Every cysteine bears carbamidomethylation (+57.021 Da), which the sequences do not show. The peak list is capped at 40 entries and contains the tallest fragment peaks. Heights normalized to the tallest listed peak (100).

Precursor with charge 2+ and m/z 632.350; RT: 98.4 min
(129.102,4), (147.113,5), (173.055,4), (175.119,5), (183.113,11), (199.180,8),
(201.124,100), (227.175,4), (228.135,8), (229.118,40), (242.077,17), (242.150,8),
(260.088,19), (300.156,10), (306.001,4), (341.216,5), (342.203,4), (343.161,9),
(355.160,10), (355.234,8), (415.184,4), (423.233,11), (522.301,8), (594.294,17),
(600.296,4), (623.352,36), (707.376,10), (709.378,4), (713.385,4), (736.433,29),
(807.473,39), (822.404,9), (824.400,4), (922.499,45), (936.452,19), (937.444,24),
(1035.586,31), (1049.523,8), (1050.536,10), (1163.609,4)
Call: DILDAITVFTR (confident, 99%)
Formula: C57H94N14O18; Bonds covered: 8 of 10; Source protein: CRISPR-associated negative autoregulator (CD630_24530, Q182E1); Organism: Clostridioides difficile
Peaks accounted for:
(129.102,4) ?, (147.113,5) ?, (173.055,4) ?, (175.119,5) y1, (183.113,11) ?, (199.180,8) int. IL-CO,
(201.124,100) a2, (227.175,4) int. IL, (228.135,8) ?, (229.118,40) b2, (242.077,17) ?, (242.150,8) ?,
(260.088,19) ?, (300.156,10) int. LDA, (306.001,4) ?, (341.216,5) ?, (342.203,4) b3, (343.161,9) ?,
(355.160,10) ?, (355.234,8) ?, (415.184,4) ?, (423.233,11) y3, (522.301,8) y4, (594.294,17) ?,
(600.296,4) ?, (623.352,36) y5, (707.376,10) ?, (709.378,4) ?, (713.385,4) ?, (736.433,29) y6,
(807.473,39) y7, (822.404,9) ?, (824.400,4) ?, (922.499,45) y8, (936.452,19) ?, (937.444,24) ?,
(1035.586,31) y9, (1049.523,8) ?, (1050.536,10) ?, (1163.609,4) ?

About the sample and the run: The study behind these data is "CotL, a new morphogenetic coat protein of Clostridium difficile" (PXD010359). The origin of the sample is Clostridioides difficile 630. Sample conditions: strain: 630; material: spores; extract: total spore proteins, urea 8 M. For digestion, trypsin was used. Fragmentation by HCD; spectra measured on Q Exactive HF.